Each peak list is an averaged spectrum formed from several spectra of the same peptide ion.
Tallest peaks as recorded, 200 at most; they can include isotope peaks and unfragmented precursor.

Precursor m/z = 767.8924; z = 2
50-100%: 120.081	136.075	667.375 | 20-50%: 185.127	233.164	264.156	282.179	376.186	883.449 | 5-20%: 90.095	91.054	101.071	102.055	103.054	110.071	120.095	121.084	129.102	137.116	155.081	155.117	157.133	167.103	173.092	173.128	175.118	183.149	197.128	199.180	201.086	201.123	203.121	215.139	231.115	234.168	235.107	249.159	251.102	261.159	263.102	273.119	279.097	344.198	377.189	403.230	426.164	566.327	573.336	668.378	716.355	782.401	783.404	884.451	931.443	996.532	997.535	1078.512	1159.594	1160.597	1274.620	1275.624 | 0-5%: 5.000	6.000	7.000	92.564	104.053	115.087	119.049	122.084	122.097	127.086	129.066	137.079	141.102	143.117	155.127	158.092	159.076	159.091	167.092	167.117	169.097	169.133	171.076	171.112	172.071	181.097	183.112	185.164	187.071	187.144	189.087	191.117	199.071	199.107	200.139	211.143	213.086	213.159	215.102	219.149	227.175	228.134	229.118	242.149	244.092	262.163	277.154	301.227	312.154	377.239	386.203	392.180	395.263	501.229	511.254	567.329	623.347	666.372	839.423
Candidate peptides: {"LFDYLTDTGNLPR[Label:13C(6)15N(4)]": "99%"}
Theoretical neutral mass: 1533.7703 Da; Backbone bonds with an ion: 10 of 12; Taxon: Escherichia coli; Order taken from the database: L1-F2, G9-N10
Marked peaks:
120.081: immonium F
121.084: immonium F M+1
136.075: immonium Y
137.079: immonium Y M+1
159.076: int(TG)
167.117: y1-H2O
172.071: int(GN)
183.149: int(LP-CO)
185.127: y1
187.144: int(LT-CO)
197.128: int(LT-H2O)
200.139: int(NL-CO)
211.143: int(LP)
215.139: int(LT)
228.134: int(NL)
233.164: a2
234.168: a2 M+1
235.107: int(FD-CO)
249.159: int(YL-CO)
251.102: int(DY-CO)
261.159: b2
262.163: b2 M+1
263.102: int(FD)
273.119: int(TGN)
277.154: int(YL)
279.097: int(DY)
282.179: y2
376.186: b3
377.189: b3 M+1
386.203: int(TGNL)
392.180: int(DYL)
395.263: y3
426.164: int(FDY)
566.327: y5
567.329: y5 M+1
667.375: y6
668.378: y6 M+1
782.401: y7
783.404: y7 M+1
883.449: y8
884.451: y8 M+1
996.532: y9
997.535: y9 M+1
1159.594: y10
1160.597: y10 M+1
1274.620: y11
1275.624: y11 M+1

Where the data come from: The biological source of the sample is Escherichia coli. Precursors were fragmented using HCD.